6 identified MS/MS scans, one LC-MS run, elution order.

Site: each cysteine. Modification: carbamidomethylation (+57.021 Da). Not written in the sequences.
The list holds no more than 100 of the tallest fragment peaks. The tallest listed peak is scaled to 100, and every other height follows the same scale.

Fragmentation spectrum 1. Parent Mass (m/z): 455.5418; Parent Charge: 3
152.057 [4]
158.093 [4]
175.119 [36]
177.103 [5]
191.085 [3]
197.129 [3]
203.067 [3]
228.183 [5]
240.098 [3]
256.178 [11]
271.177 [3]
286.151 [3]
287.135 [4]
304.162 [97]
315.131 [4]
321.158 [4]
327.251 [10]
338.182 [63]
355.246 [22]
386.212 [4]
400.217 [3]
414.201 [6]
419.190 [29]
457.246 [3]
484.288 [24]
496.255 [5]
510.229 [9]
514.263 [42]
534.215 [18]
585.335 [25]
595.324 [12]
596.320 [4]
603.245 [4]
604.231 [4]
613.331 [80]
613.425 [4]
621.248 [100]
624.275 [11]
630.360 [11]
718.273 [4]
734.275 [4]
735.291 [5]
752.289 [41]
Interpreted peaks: 175.119 [y1 +R]; 304.162 [y2 +E]; 419.190 [y3 +D]; 534.215 [y4 +D]; 621.248 [y5 +S]; 752.289 [y6 +M]; 271.177 [b3 +KAA]; 400.217 [b4 +E]; 457.246 [b5 +G]; 514.263 [b6 +G]; 613.331 [b7 +V]; 158.093 [y1-NH3]; 286.151 [y2-H2O]; 287.135 [y2-NH3]; 734.275 [y6-H2O]; 496.255 [b6-H2O]; 595.324 [b7-H2O]; 585.335 [a7]; 203.067 [internal SD]; 315.131 [internal AEGG]
Ranking:
- KAAEGGVMSDDER [99%]
Error: -0.2 ppm | Stretches of unproven order: K1-A3
Probable co-eluting peptide: RVVEEQNGDYR/3 at m/z 455.56, with 256.178 [b2]; 338.182 [y2]; 355.246 [b3]; 484.288 [b4]; 510.229 [y4]; 624.275 [y5]

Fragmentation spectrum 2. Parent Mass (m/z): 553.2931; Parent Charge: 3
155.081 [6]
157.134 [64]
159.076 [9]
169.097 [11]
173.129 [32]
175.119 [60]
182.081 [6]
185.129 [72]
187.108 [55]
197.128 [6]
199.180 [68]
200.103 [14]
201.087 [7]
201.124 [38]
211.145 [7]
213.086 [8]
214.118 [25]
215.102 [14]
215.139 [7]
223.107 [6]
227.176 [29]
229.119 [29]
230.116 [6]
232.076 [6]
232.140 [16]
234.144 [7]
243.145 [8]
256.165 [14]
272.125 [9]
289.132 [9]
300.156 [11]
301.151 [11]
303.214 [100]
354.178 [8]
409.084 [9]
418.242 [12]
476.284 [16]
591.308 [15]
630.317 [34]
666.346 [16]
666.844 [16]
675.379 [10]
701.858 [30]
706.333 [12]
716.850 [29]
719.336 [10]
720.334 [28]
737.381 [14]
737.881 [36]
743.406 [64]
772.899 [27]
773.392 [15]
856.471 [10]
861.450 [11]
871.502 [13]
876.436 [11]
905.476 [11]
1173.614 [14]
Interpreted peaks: 175.119 [y1 +R]; 303.214 [y2 +K]; 418.242 [y3 +D]; 743.406 [y6 +PID]; 871.502 [y7 +K]; 1173.614 [y10 +AAC]; 666.346 [y12++ +AS]; 701.858 [y13++ +A]; 737.381 [y14++ +A]; 772.899 [y15++ +A]; 185.129 [b2 +LA]; 256.165 [b3 +A]; 157.134 [a2]; 159.076 [internal AS]; 201.124 [internal ID-CO]; 211.145 [internal PI]; 214.118 [internal AAA]; 229.119 [internal ID]; 230.116 [internal AAS]; 232.076 [internal AC]; 289.132 [internal CK]; 301.151 [internal AAAS]; 666.844 [y12++ isotope]
Ranking:
- LAAAASAACKPIDDKR [99%]
Error: -2.6 ppm | Stretches of unproven order: A5-S6, A7-C9, P11-D13

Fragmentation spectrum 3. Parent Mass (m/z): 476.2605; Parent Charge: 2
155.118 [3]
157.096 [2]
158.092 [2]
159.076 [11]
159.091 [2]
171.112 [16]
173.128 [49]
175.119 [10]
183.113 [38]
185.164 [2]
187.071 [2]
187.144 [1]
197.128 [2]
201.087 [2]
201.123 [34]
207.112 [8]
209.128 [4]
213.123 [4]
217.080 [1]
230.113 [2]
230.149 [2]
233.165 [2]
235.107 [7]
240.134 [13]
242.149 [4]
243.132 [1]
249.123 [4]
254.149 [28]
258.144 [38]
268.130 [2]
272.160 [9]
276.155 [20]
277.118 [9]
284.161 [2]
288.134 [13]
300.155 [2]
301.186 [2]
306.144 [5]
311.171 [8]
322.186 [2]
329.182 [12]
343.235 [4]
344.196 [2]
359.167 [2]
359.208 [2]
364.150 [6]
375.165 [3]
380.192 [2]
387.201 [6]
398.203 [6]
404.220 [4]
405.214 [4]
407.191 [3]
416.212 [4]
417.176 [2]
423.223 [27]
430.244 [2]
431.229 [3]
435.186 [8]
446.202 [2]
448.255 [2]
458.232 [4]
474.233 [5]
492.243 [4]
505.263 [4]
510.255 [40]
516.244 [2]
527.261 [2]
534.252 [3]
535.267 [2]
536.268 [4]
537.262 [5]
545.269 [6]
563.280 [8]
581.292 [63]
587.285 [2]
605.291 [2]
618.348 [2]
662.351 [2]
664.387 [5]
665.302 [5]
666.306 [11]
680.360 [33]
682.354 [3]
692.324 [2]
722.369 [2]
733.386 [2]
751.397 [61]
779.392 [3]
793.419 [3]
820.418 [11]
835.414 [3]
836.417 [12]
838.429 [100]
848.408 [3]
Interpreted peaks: 276.155 [y2 +EK]; 423.223 [y3 +F]; 510.255 [y4 +S]; 581.292 [y5 +A]; 680.360 [y6 +V]; 751.397 [y7 +A]; 838.429 [y8 +S]; 201.123 [b2 +IS]; 272.160 [b3 +A]; 258.144 [y2-H2O]; 405.214 [y3-H2O]; 492.243 [y4-H2O]; 563.280 [y5-H2O]; 662.351 [y6-H2O]; 733.386 [y7-H2O]; 820.418 [y8-H2O]; 183.113 [b2-H2O]; 254.149 [b3-H2O]; 173.128 [a2]; 159.076 [internal SA]; 171.112 [internal AV]; 207.112 [internal SF-CO]; 235.107 [internal SF]; 242.149 [internal AVA]; 249.123 [internal FE-CO]; 277.118 [internal FE]; 288.134 [internal ASF-H2O]; 306.144 [internal ASF]; 329.182 [internal SAVA]; 364.150 [internal SFE]; 435.186 [internal ASFE]
Ranking:
- ISAVASFEK [99%]
Error: -0.9 ppm | Stretches of unproven order: E8-K9

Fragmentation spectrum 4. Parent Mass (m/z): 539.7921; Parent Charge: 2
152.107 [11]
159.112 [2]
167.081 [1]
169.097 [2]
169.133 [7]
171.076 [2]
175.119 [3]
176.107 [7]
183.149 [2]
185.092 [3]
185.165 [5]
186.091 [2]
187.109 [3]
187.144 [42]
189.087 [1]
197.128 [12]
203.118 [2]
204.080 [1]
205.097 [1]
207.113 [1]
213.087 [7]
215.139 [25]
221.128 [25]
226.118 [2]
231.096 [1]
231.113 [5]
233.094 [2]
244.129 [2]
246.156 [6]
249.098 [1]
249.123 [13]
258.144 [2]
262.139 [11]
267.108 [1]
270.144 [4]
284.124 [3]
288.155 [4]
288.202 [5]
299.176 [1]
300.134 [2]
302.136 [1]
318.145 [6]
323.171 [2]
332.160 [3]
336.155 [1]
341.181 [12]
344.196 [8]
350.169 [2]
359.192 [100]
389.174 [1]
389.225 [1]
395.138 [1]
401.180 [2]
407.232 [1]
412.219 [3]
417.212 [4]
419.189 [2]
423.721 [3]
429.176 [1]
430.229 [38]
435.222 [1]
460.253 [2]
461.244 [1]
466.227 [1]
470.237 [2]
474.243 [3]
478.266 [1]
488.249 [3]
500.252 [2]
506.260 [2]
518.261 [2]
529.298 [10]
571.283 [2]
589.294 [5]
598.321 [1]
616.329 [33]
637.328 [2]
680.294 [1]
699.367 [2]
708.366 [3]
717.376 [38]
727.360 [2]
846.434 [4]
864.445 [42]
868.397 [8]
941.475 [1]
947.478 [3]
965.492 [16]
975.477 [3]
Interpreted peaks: 262.139 [y2 +DK]; 359.192 [y3 +P]; 430.229 [y4 +A]; 529.298 [y5 +V]; 616.329 [y6 +S]; 717.376 [y7 +T]; 864.445 [y8 +F]; 965.492 [y9 +T]; 215.139 [b2 +LT]; 244.129 [y2-H2O]; 341.181 [y3-H2O]; 412.219 [y4-H2O]; 598.321 [y6-H2O]; 699.367 [y7-H2O]; 846.434 [y8-H2O]; 423.721 [y8-H2O++]; 947.478 [y9-H2O]; 474.243 [y9-H2O++]; 197.128 [b2-H2O]; 344.196 [b3-H2O]; 187.144 [a2]; 159.112 [internal SV-CO]; 169.097 [internal AP]; 171.076 [internal TS-H2O]; 185.092 [internal PD-CO]; 187.109 [internal SV]; 189.087 [internal TS]; 213.087 [internal PD]; 221.128 [internal TF-CO]; 231.113 [internal TF-H2O]; 249.123 [internal TF]; 258.144 [internal SVA]; 270.144 [internal TSV-H2O]; 284.124 [internal APD]; 288.155 [internal TSV]; 318.145 [internal FTS-H2O]; 332.160 [internal TFT-H2O]; 336.155 [internal FTS]; 350.169 [internal TFT]; 435.222 [internal FTSV]
Ranking:
- LTFTSVAPDK [99%]
Error: -0.9 ppm | Stretches of unproven order: D9-K10

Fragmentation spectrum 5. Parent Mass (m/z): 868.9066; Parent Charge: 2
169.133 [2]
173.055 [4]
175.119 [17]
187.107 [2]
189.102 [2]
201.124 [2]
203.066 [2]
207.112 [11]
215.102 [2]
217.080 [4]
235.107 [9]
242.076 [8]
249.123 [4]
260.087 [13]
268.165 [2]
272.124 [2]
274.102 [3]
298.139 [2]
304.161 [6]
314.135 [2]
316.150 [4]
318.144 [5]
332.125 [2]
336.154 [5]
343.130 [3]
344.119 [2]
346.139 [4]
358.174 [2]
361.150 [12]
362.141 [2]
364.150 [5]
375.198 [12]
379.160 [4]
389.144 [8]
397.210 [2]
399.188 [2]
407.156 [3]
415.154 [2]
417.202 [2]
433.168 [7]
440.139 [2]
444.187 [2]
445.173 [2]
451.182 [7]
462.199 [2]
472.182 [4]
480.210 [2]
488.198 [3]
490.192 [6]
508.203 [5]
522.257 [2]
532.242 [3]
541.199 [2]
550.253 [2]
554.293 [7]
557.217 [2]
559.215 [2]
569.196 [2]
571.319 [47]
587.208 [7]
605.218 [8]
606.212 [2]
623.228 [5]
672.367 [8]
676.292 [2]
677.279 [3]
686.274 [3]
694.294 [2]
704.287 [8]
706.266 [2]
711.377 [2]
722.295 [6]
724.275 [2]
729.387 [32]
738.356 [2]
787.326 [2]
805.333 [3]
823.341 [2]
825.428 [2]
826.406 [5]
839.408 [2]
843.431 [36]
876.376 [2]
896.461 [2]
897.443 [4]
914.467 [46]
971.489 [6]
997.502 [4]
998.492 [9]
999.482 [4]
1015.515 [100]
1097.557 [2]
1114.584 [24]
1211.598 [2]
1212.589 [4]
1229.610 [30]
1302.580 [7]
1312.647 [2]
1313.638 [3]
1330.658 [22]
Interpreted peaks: 175.119 [y1 +R]; 304.161 [y2 +E]; 375.198 [y3 +A]; 571.319 [y5 +PV]; 672.367 [y6 +T]; 729.387 [y7 +G]; 843.431 [y8 +N]; 914.467 [y9 +A]; 1015.515 [y10 +T]; 1114.584 [y11 +V]; 1229.610 [y12 +D]; 1330.658 [y13 +T]; 173.055 [b2 +GD]; 260.087 [b3 +S]; 407.156 [b4 +F]; 508.203 [b5 +T]; 623.228 [b6 +D]; 722.295 [b7 +V]; 823.341 [b8 +T]; 358.174 [y3-NH3]; 554.293 [y5-NH3]; 711.377 [y7-H2O]; 825.428 [y8-H2O]; 826.406 [y8-NH3]; 896.461 [y9-H2O]; 897.443 [y9-NH3]; 997.502 [y10-H2O]; 998.492 [y10-NH3]; 1097.557 [y11-NH3]; 1211.598 [y12-H2O]; 1212.589 [y12-NH3]; 1312.647 [y13-H2O]; 1313.638 [y13-NH3]; 242.076 [b3-H2O]; 389.144 [b4-H2O]; 490.192 [b5-H2O]; 605.218 [b6-H2O]; 704.287 [b7-H2O]; 805.333 [b8-H2O]; 876.376 [b9-H2O]; 379.160 [a4]; 480.210 [a5]; 187.107 [internal DV-CO]; 201.124 [internal VT]; 203.066 [internal DS]; 207.112 [internal SF-CO]; 215.102 [internal DV]; 217.080 [internal TD]; 235.107 [internal SF]; 249.123 [internal FT]; 268.165 [internal PVA]; 298.139 [internal TDV-H2O]; 316.150 [internal TDV]; 318.144 [internal SFT-H2O]; 336.154 [internal SFT]; 346.139 [internal FTD-H2O]; 364.150 [internal FTD]; 397.210 [internal PVAE]; 451.182 [internal DSFT]
Ranking:
- GDSFTDVTANGTPVAER [99%]
Error: -1.5 ppm | Stretches of unproven order: G1-D2, P13-V14

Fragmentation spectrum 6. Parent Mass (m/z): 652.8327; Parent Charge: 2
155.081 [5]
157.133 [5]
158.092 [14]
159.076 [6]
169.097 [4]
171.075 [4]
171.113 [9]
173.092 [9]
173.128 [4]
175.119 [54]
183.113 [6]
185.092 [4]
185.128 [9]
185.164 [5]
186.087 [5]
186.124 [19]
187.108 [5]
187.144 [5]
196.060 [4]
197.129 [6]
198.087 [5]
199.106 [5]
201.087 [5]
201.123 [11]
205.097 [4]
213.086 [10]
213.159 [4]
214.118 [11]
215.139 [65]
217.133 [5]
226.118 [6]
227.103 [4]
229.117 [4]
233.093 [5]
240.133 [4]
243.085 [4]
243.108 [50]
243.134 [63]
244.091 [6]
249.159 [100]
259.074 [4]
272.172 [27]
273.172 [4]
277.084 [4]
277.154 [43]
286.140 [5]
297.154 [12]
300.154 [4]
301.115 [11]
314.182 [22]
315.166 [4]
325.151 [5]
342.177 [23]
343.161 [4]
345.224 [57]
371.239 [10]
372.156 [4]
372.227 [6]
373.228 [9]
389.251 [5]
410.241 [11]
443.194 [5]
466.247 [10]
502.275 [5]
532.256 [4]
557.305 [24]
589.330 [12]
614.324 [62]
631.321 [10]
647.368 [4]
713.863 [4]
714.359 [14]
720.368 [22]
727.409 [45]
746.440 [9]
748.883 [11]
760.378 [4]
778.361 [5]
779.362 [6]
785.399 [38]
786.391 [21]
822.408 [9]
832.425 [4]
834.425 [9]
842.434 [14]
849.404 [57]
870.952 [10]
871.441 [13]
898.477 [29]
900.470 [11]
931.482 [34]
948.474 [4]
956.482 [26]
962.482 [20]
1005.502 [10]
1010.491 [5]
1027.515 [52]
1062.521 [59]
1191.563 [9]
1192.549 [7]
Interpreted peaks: 175.119 [y1 +R]; 389.251 [y3 +TI]; 589.330 [y5 +AE]; 720.368 [y6 +M]; 849.404 [y7 +E]; 948.474 [y8 +V]; 1005.502 [y9 +G]; 1062.521 [y10 +G]; 1191.563 [y11 +E]; 243.134 [b2 +LE]; 300.154 [b3 +G]; 158.092 [y1-NH3]; 371.239 [y3-H2O]; 372.227 [y3-NH3]; 215.139 [a2]; 214.118 [internal GGV]; 244.091 [internal EGG]; 286.140 [internal GVE]; 343.161 [internal EGGV]
Ranking:
- LEGGVEMAETIR [90%]
Error: +5.1 ppm | Stretches of unproven order: A8-E9, T10-I11
Probable co-eluting peptide: YLANDLGPDGIR/2 at m/z 652.33, with 277.154 [b2]; 345.224 [y3]; 557.305 [y5]; 614.324 [y6]; 727.409 [y7]; 842.434 [y8]; 956.482 [y9]; 1027.515 [y10]

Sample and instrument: The study covers Alteromonas macleodii and Ruegeria pomeroyi DSS-3. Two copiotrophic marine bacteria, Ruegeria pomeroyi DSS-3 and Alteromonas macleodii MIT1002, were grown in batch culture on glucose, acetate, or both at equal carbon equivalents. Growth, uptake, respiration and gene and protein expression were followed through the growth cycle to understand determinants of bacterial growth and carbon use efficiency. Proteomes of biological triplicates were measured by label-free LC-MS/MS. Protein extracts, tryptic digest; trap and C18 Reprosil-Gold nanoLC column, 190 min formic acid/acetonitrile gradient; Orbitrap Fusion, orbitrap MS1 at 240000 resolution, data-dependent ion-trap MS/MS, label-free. Sample details: strain: DSS-3; material: cells; medium: acetate. The protease used was trypsin. Spectra from Orbitrap Fusion.